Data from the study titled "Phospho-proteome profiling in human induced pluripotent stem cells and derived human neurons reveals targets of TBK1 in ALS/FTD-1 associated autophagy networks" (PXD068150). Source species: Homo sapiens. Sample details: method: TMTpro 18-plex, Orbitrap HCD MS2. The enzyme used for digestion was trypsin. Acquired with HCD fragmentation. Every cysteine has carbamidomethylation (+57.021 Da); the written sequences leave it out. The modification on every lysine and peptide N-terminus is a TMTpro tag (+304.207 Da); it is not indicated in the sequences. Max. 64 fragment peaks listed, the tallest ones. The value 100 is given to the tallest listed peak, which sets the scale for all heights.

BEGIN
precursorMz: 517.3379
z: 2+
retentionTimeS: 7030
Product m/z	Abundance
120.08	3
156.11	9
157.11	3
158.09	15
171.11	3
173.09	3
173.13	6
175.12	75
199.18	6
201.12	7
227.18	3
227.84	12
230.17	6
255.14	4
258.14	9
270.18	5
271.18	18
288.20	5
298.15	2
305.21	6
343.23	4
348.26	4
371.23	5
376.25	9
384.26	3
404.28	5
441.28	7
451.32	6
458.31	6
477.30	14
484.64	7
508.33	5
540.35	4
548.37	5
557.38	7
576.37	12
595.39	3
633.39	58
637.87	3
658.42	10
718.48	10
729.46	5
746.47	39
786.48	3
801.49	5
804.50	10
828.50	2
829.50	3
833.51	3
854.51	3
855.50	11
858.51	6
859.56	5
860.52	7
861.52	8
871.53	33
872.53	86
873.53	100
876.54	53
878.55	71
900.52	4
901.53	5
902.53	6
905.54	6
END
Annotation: 175.12 is y1 +R; 288.20 is y2 +I; 458.31 is y4 +GL; 557.38 is y5 +V; 658.42 is y6 +T; 376.25 is b1 +A; 477.30 is b2 +T; 576.37 is b3 +V; 633.39 is b4 +G; 746.47 is b5 +L; 859.56 is b6 +I; 157.11 is y1-H2O; 158.09 is y1-NH3; 271.18 is y2-NH3; 384.26 is y3-NH3; 441.28 is y4-NH3; 540.35 is y5-NH3; 348.26 is a1; 548.37 is a3; 718.48 is a5; 508.33 is p-H2O++; 258.14 is int. TVG; 270.18 is int. VGL; 371.23 is int. TVGL; 305.21 is intact tag
Possible sequences:
  ATVGLIR [0.99]
Elemental formula: C40[13C]7H85N11[15N]2O12 | Calculated mass: 1032.6616 Da | Matched intensity: 39% | Cleavages seen: 6 of 6 | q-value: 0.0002 | Protein: Catenin beta-1 (CTNNB1, P35222) | Residues: 509-515